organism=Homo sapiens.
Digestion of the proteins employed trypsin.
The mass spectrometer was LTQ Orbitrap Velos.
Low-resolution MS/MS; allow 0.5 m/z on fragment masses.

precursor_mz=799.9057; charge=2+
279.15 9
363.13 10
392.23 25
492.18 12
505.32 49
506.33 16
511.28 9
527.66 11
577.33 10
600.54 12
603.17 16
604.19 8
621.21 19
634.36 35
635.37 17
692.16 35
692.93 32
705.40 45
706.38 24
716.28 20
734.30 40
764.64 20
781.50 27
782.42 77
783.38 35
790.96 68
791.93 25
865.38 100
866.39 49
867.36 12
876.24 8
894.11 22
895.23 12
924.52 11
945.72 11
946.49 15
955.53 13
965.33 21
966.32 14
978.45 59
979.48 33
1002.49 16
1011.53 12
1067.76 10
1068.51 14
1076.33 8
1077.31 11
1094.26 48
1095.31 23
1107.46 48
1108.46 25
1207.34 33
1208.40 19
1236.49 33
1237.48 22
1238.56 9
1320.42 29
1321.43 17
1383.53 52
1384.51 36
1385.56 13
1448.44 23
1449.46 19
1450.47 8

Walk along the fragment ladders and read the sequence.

The precursor m/z of 799.9057 at charge 2+ translates to a neutral mass of 1597.797 Da.

y-ion series, C-terminus onward, starting at 19.018 (water plus a proton):
y2 279.15: +260.13 = possibly E + M, or F + L/I, or L/I + M(+15.99), or P + Y
y3 392.23: +113.08 = L/I
y4 505.32: +113.09 = L/I
y5 634.36: +129.04 = E
y6 705.40: +71.04 = A
y7 865.38: +159.98 = C(+57.02)
y8 978.45: +113.07 = L/I
y9 1107.46: +129.01 = E
y10 1236.49: +129.03 = E
y11 1383.53: +147.04 = F
From the last y ion to the whole peptide (MH+): 215.27 = possibly K/Q + S, or N + T

b ions, from the N-terminus, starting at a proton (1.007):
b? 363.13: +362.12 = an unassigned stretch
b? 492.18: +129.05 = E
b? 621.21: +129.03 = E
b? 734.30: +113.09 = L/I
b? 894.11: +159.81 = C(+57.02)
b? 965.33: +71.22 = A
b? 1094.26: +128.93 = E
b? 1207.34: +113.08 = L/I
b? 1320.42: +113.08 = L/I
b? 1448.44: +128.02 = K/Q
From: last b ion; to: whole peptide (MH+ - H2O); difference: 132.35 = an unassigned stretch

Partial sequence: [215.27 Da]FEELC[Carbamidomethyl]AELL(K/Q)[132.35 Da]. L is written for L/I.

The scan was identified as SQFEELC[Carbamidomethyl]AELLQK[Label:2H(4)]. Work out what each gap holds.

- SQ: calculated 215.091, observed 215.27
- K[Label:2H(4)]: calculated 132.120, observed 132.35
Its calculated mass is 1597.796 Da, and the precursor gives 1597.797.

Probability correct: 99%
Ion assignments: 865.38 [y7], 790.96 [prec-H2O++], 978.45 [y8], 1383.53 [y11], 505.32 [y4], 866.39 [y7 M+1], 1094.26 [b9], 1107.46 [y9], 705.40 [y6], 734.30 [b6], 1384.51 [y11 M+1], 634.36 [y5], 692.16 [y11++], 1236.49 [y10], 979.48 [y8 M+1], 1207.34 [b10], 1320.42 [b11], 1108.46 [y9 M+1], 392.23 [y3], 706.38 [y6 M+1], 1095.31 [b9 M+1], 1448.44 [b12], 894.11 [b7], 1237.48 [y10 M+1], 965.33 [b8], 716.28 [b6-H2O], 1449.46 [b12 M+1], 1208.40 [b10 M+1], 621.21 [b5], 1321.43 [b11 M+1], 635.37 [y5 M+1], 506.33 [y4 M+1], 603.17 [b5-H2O], 966.32 [b8 M+1], 492.18 [b4], 895.23 [b7 M+1], 1077.31 [b9-NH3], 363.13 [b3], 279.15 [y2], 1076.33 [b9-H2O], 876.24 [b7-H2O]